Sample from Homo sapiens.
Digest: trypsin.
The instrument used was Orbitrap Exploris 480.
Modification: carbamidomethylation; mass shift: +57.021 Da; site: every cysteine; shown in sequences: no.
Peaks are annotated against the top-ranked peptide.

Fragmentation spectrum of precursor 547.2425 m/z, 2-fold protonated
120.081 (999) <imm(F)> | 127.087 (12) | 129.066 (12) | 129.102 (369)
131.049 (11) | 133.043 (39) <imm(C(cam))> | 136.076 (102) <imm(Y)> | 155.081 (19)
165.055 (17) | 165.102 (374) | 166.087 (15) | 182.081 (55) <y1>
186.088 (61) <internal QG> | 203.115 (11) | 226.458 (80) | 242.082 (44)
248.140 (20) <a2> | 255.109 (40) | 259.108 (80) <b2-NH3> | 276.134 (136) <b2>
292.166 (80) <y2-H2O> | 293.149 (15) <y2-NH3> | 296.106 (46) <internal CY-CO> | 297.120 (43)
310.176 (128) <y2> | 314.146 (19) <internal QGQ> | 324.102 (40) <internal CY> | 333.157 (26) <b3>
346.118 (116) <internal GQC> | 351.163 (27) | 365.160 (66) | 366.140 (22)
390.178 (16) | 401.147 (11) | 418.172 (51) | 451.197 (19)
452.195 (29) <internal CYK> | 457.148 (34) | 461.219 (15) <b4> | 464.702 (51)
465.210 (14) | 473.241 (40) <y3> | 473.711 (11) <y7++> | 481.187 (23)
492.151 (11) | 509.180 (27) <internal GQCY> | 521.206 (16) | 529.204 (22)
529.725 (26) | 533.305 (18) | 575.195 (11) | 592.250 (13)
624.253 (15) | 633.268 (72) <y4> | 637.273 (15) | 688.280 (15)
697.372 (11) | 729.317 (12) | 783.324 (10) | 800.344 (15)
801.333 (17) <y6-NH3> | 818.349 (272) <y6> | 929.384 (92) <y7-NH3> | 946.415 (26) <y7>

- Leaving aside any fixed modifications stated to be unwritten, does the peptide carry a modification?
  Nope.

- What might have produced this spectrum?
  {"FQGQCYKY": "99%"}

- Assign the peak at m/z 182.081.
  The peak at m/z 182.081 is the ion y1, which here means the last residue (Y), charge 1+.